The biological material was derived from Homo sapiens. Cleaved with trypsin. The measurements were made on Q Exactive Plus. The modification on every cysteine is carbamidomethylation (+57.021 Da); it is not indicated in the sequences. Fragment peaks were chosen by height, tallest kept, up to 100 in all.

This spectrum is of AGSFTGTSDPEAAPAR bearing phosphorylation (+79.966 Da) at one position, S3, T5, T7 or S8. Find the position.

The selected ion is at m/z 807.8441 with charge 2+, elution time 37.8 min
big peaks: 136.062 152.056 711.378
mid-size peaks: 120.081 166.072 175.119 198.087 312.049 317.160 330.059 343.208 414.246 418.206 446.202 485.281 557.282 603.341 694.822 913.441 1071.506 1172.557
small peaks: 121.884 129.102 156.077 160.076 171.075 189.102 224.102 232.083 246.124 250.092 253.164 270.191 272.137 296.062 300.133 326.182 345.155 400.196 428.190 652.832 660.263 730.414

With the modification at S3, the peptide reads AGS[Phospho]FTGTSDPEAAPAR. The assignment to S3 agrees with b3 at 296.062 and y12 at 1172.557, while the assignment to T5 does not. b3 at 296.062, y11 at 1071.506 and y12 at 1172.557: consistent with S3, not with T7. Agreement with y9 at 913.441, y11 at 1071.506 and y12 at 1172.557 is found for S3 but not for S8.

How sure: 99%
Assigned peaks:
120.081 immonium F
175.119 y1
198.087 b3-H3PO4
296.062 b3
326.182 y3-NH3
343.208 y3
345.155 b4-H3PO4
414.246 y4
446.202 b5-H3PO4
485.281 y5
694.822 y14-H3PO4++
711.378 y7
913.441 y9
1071.506 y11
1172.557 y12